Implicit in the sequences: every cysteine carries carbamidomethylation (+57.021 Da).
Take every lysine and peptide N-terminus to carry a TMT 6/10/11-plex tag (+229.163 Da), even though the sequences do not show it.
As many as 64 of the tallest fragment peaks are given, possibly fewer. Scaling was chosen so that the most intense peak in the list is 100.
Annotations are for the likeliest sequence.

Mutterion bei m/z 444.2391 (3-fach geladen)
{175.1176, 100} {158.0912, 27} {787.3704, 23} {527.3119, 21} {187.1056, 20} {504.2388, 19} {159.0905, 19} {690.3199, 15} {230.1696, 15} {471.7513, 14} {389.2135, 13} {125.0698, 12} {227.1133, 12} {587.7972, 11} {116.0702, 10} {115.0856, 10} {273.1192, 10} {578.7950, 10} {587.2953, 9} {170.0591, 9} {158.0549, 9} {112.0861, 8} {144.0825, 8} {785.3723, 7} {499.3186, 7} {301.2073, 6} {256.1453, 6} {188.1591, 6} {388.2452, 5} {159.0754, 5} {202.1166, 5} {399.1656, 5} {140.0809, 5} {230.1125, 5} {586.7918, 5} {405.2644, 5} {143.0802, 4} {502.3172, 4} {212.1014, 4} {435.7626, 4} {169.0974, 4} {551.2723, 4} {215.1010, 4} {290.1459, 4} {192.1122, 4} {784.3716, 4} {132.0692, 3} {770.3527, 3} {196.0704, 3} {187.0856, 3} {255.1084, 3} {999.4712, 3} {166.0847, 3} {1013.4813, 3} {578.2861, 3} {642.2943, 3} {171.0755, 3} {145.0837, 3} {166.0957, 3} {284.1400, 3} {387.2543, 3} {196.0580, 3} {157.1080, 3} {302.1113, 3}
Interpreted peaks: 175.1176 is y1 +R | 290.1459 is y2 +D | 389.2135 is y3 +V | 504.2388 is y4 +D | 690.3199 is y5 +W | 787.3704 is y6 +P | 301.2073 is b1 +A | 471.7513 is b6++ | 578.7950 is b8++ +VD | 157.1080 is y1-H2O | 158.0912 is y1-NH3 | 273.1192 is y2-NH3 | 770.3527 is y6-NH3 | 1013.4813 is y8-NH3 | 527.3119 is b3-NH3 | 187.1056 is DV-CO internal | 215.1010 is DV internal | 256.1453 is PW-CO internal | 284.1400 is PW internal | 302.1113 is WD internal | 399.1656 is PWD internal | 112.0861 is imm(R-NH3) | 159.0905 is imm(W) | 230.1696 is whole tag
Plausible peptides:
1. ASRPWDVDR 0.99
Mods: only the fixed ones; Calculated mass: 1329.6992 Da; Intensity explained: 62%

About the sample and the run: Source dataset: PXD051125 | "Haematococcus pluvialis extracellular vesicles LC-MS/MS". Recorded for this sample: organism: Haematococcus pluvialis; material: extracellular vesicles from culture medium; treatment: high light (350 µmol/m2/s) and sodium acetate (45 mM) stress; extract: exosome protein extraction kit, tryptic peptides; method: TMT labelling, HPLC fractionation, LC-MS/MS. The proteins were cleaved with trypsin.